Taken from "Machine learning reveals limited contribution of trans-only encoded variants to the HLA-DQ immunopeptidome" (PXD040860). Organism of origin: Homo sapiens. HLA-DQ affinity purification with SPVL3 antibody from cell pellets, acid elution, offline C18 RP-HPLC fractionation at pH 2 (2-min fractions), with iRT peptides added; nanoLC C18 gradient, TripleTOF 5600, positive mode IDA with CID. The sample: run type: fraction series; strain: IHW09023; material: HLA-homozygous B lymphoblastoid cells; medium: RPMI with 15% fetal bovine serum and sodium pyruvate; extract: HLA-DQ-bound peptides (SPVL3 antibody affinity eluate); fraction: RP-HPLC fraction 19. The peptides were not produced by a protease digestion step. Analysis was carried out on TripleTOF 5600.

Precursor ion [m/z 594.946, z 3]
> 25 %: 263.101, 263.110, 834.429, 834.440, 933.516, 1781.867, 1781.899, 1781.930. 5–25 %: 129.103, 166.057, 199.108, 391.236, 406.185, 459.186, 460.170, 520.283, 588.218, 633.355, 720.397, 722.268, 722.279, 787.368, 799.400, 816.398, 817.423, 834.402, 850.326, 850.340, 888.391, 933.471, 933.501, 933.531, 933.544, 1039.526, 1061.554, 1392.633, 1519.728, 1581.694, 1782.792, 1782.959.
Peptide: KVYELSNVQEDSQPM[Oxidation]
Match confidence: almost certain, 99%
Molecular formula: C75H119N19O29S | Calculated monoisotopic mass: 1781.8142 Da | Share of listed intensity explained: 32% | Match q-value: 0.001 | Protein: Intercellular adhesion molecule 1 (ICAM1, P05362) | Stretches of unproven order: K1-Y3, E10-S12
Explained peaks:
ion	m/z
y1	166.057
y2-CH4SO	199.108
y2	263.110
b3	391.236
y4-H2O	460.170
b4	520.283
b5	633.355
b6	720.397
y6	722.268
b7-H2O	816.398
b7-NH3	817.423
b7	834.440
y7	850.326
b8	933.501
b9	1061.554
b12	1392.633